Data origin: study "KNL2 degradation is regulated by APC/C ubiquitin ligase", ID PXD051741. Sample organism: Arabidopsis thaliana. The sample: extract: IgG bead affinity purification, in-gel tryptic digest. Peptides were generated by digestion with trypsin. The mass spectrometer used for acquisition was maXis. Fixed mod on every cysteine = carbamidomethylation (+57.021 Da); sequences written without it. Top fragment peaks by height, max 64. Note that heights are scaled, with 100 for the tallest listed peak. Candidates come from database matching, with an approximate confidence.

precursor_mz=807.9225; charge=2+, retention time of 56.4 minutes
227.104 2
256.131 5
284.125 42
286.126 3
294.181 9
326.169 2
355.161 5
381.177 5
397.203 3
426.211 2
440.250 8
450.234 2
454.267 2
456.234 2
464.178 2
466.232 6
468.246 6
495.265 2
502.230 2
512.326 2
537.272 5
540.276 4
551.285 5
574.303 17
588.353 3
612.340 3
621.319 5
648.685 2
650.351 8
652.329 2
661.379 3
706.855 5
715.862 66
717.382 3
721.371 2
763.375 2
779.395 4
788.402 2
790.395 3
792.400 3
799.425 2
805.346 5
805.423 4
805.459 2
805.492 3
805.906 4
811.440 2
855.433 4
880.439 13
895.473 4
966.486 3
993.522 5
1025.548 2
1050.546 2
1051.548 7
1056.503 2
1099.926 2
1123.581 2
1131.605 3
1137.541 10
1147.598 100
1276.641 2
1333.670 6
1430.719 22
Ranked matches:
1. ALPGEPGLTELAGDFK (prob. 99%)
Molecular formula: C73H115N17O24
Neutral mass: 1613.830 Da
Order not shown by the fragments: A1-L2, G13-D14, F15-K16
Interpreted peaks:
227.104 internal EP
284.125 internal PGE
294.181 y2
381.177 internal PGEP
440.250 a5
450.234 b5-H2O
466.232 y4
468.246 b5
537.272 y5
551.285 internal PGEPGL
574.303 y11++
650.351 y6
706.855 y14-H2O++
715.862 y14++
779.395 y7
880.439 y8
993.522 y9
1050.546 y10
1131.605 b12-H2O
1147.598 y11
1276.641 y12
1333.670 y13
1430.719 y14